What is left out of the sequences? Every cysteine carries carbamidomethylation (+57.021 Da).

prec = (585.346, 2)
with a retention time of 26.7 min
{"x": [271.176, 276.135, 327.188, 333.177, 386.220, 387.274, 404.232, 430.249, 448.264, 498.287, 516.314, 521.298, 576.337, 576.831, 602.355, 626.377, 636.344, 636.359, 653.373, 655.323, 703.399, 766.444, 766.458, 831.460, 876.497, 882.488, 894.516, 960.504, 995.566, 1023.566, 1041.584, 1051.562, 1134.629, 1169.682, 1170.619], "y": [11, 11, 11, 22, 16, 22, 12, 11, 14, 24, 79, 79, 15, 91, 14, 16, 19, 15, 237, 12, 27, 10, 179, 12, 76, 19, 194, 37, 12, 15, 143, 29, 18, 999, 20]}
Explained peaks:
| m/z | ion |
|---|---|
| 387.274 | y3 +VIR |
| 516.314 | y4 +E |
| 653.373 | y5 +H |
| 327.188 | y5^2 |
| 766.458 | y6 +L |
| 894.516 | y7 +Q |
| 1041.584 | y8 +F |
| 521.298 | y8^2 |
| 404.232 | b3 +KFQ |
| 882.488 | b7 |
| 995.566 | b8 +I |
| 498.287 | b8^2 |
| 271.176 | y2-NH3 |
| 636.344 | y5-NH3 |
| 876.497 | y7-H2O |
| 1023.566 | y8-H2O |
| 386.220 | b3-H2O |
| 636.359 | b5-H2O |
| 576.337 | prec-H2O^2 |
| 576.831 | prec-NH3^2 |
| 1169.682 | prec |
| 276.135 | FQ internal |
Sequence: KFQLHEVIR (0.99)
Mods: none; Molecular formula: C54H88N16O13; Theoretical neutral mass: 1168.6717 Da; Intensity explained: 90%; Backbone bonds with an ion: 8 of 8; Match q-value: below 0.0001; Species: Chryseobacterium nematophagum; Observed mass: 1168.677 Da; Stretches of unproven order: none

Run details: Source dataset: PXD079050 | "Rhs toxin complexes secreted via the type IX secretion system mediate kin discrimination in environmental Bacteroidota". Material from Chryseobacterium nematophagum was analysed. The digesting enzyme was trypsin. MS instrument: timsTOF HT.